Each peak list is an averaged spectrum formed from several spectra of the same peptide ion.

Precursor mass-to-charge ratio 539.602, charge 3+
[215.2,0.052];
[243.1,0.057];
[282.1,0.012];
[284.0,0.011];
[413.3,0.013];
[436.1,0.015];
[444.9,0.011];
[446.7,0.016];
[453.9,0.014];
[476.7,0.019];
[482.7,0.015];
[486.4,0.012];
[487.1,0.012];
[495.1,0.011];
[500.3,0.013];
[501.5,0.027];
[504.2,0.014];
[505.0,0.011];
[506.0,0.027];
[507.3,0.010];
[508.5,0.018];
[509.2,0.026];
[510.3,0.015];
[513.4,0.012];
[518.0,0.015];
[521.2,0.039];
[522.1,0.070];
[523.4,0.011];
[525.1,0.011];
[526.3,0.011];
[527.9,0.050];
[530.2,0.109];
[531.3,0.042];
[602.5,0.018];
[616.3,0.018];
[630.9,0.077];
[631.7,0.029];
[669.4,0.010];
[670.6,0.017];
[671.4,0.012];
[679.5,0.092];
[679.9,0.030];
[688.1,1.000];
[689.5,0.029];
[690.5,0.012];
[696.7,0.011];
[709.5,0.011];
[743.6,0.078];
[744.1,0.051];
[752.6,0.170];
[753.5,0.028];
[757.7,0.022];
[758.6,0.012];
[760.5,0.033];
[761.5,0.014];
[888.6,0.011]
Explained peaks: a2 at 215.2 | b2 at 243.1 | y11^2 at 630.9 | y12^2 at 688.1 | y5 at 689.5 | y5+i at 690.5 | y13^2 at 752.6 | y6 at 760.5 | y6+i at 761.5
Candidate: IENGSDIQAYLHEK
Probability correct: 99%
Modifications: none
Elemental formula: C70H109N19O25
Theoretical neutral mass: 1615.7842 Da
Explained intensity: 56%
Protein: Glutaredoxin-2 (grx2, Q9UTI2)
Location: 51-64
Taxon: Schizosaccharomyces pombe
Order not fixed by the main ion series: G4-Q8, Y10-K14

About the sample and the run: The origin of the sample is Schizosaccharomyces pombe. How were the ions fragmented? By CID. The fragment scans are low resolution (about ±0.5 m/z).